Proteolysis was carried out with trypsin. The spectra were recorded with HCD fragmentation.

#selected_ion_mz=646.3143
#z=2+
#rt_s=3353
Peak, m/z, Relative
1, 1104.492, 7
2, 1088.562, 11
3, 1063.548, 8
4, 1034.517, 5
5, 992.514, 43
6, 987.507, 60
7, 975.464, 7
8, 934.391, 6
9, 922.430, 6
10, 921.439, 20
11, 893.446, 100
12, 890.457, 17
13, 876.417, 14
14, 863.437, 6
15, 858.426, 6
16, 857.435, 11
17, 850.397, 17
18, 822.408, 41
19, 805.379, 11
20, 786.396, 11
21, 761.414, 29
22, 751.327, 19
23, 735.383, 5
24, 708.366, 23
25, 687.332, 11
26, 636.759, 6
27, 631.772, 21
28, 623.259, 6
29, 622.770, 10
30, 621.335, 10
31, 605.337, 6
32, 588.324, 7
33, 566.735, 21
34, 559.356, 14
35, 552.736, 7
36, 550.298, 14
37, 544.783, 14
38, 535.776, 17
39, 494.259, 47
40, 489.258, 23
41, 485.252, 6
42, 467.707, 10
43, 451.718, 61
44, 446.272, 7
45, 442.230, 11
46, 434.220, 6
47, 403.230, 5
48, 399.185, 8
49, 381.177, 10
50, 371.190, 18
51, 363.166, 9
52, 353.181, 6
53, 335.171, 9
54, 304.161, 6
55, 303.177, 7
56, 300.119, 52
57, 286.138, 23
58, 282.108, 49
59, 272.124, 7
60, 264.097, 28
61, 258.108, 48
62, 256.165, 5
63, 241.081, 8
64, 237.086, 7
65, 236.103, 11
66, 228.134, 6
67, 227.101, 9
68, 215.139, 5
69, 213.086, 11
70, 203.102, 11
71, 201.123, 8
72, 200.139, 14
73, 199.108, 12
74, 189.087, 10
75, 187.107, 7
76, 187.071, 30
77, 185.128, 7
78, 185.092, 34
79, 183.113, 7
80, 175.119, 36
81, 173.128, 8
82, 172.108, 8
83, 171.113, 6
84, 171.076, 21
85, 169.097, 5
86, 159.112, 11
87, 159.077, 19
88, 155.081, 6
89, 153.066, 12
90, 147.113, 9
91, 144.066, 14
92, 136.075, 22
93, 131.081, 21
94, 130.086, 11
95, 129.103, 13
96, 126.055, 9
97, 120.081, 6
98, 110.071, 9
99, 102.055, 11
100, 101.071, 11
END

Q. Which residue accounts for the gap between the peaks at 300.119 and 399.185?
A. For a gap of 99.066, the match is valine (V), with residue mass 99.068.

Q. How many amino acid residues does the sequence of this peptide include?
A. Residue count: 11.

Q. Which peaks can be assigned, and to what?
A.
y1 +R: 175.119
y2 +E: 304.161
y3 +V: 403.230
y4 +F: 550.298
y5 +A: 621.335
y6 +S: 708.366
y7 +N: 822.408
y8 +A: 893.446
y9 +V: 992.514
b2 +[Acetyl]-EQ: 300.119
b3 +V: 399.185
y7-NH3: 805.379
y8-NH3: 876.417
b2-H2O: 282.108
b3-H2O: 381.177
a1: 144.066
a2: 272.124
a3: 371.190
imm Q: 101.071
imm E: 102.055
imm F: 120.081

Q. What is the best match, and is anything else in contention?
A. [Acetyl]-EQVANSAFVER - 99%

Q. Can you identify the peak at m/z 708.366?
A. At m/z 708.366: y6, corresponding to the last 6 residues (SAFVER), charge 1+.

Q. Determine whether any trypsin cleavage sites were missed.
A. Count: 0.